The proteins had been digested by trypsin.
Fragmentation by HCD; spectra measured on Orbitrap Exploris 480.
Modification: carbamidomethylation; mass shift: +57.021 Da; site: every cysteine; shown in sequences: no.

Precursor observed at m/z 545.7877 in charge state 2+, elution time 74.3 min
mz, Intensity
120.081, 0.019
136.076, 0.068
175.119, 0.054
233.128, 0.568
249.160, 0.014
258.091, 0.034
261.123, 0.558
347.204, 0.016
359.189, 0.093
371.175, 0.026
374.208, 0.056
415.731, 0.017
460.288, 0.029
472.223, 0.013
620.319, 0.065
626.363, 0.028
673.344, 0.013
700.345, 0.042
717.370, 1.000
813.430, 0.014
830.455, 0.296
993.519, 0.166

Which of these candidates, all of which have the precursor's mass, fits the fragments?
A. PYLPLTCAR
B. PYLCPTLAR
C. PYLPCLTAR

PYLPCLTAR (C).

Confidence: 0.99
Matched peaks:
m/z 136.076: imm. Y
m/z 175.119: y1
m/z 233.128: a2
m/z 258.091: int PC
m/z 261.123: b2
m/z 347.204: y3
m/z 359.189: y6(2+)
m/z 371.175: int LPC
m/z 374.208: b3
m/z 415.731: y7(2+)
m/z 460.288: y4
m/z 472.223: int PCLT
m/z 620.319: y5
m/z 700.345: y6-17
m/z 717.370: y6
m/z 813.430: y7-17
m/z 830.455: y7
m/z 993.519: y8